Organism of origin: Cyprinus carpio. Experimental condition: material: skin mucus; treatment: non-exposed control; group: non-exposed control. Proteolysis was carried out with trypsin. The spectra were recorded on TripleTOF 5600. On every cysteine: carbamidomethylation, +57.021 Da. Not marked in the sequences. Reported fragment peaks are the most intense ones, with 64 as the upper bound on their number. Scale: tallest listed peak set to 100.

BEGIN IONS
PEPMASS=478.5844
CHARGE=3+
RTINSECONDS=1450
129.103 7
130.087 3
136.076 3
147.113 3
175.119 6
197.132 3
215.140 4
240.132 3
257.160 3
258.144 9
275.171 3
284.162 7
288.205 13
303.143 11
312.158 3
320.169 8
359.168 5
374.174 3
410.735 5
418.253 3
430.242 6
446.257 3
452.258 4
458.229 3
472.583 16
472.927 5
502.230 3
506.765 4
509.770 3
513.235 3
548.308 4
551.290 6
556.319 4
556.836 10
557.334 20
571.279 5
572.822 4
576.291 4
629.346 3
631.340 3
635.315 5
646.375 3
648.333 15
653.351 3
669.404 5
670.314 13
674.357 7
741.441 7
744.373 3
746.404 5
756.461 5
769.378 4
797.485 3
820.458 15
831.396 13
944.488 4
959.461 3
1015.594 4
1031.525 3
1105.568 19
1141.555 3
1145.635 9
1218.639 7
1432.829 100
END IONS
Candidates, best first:
1) QSISDRVPFEQK	99%
Mods: none
Formula: C62H100N18O21
Explained intensity: 32%
Cleavages seen: 9 of 11
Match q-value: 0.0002
Annotation: 129.103 [y1-H2O], 130.087 [y1-NH3], 147.113 [y1], 257.160 [y2-H2O], 258.144 [y2-NH3], 275.171 [y2], 312.158 [b3-NH3], 359.168 [int(SDR)], 374.174 [int(PFE)], 452.258 [y7 2+], 472.583 [parent-H2O 3+], 502.230 [int(PFEQ)], 506.765 [b9-H2O 2+], 509.770 [y8 2+], 513.235 [b5-H2O], 551.290 [y4], 571.279 [b10-H2O 2+], 635.315 [b11-H2O 2+], 648.333 [y5], 653.351 [y11 2+], 670.314 [b6-NH3], 769.378 [b7-NH3], 1105.568 [y9], 1141.555 [b10-H2O], 1218.639 [y10]